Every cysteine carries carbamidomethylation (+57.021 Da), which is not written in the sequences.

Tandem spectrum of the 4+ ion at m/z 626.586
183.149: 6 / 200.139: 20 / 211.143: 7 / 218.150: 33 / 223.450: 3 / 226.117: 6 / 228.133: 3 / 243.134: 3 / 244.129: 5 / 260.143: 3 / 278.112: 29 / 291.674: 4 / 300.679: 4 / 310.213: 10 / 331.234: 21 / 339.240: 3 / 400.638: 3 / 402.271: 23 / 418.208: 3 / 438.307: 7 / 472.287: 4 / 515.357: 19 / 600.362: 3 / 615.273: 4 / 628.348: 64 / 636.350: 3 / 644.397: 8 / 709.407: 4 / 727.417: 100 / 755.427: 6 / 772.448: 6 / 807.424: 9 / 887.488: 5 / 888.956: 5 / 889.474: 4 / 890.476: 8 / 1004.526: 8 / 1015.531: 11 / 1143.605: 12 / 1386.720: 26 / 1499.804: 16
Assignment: GTMKPIVYNIDKQQDQEIALAK (very high, 99%)
Molecular formula: C110H183N29O35S | Intensity explained: 93% | Backbone bonds with an ion: 16 of 21 | Protein: Adenosylhomocysteinase (ahcY1, A0A060HIF9) | Residues: 384-405 | Taxon: Nitrososphaera viennensis | Neutral mass: 2502.315 Da
Assignments:
183.149: 6 PI-CO internal / 200.139: 20 y2-H2O / 211.143: 7 PI internal / 218.150: 33 y2 / 223.450: 3 none / 226.117: 6 none / 228.133: 3 NI internal / 243.134: 3 EI internal / 244.129: 5 DK internal / 260.143: 3 MK internal / 278.112: 29 YN internal / 291.674: 4 none / 300.679: 4 none / 310.213: 10 PIV internal / 331.234: 21 y3 / 339.240: 3 KPI internal / 400.638: 3 none / 402.271: 23 y4 / 418.208: 3 b4 / 438.307: 7 KPIV internal / 472.287: 4 none / 515.357: 19 y5 / 600.362: 3 none / 615.273: 4 none / 628.348: 64 b6 / 636.350: 3 y11²⁺ / 644.397: 8 y6 / 709.407: 4 b7-H2O / 727.417: 100 b7 / 755.427: 6 y7-NH3 / 772.448: 6 y7 / 807.424: 9 y14²⁺ / 887.488: 5 y8 / 888.956: 5 y15²⁺ / 889.474: 4 none / 890.476: 8 b8 / 1004.526: 8 b9 / 1015.531: 11 y9 / 1143.605: 12 y10 / 1386.720: 26 y12 / 1499.804: 16 y13

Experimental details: The analysed material came from Nitrososphaera viennensis EN76. Experimental condition: strain: EN76; material: cells; treatment: copper limitation (TETA chelator); time: 13 days; extract: TRIzol protein extract. Enzyme used for proteolysis: trypsin. The experiment used Q Exactive Plus as its mass spectrometer. Note that fragments of known charge are reported as if singly charged.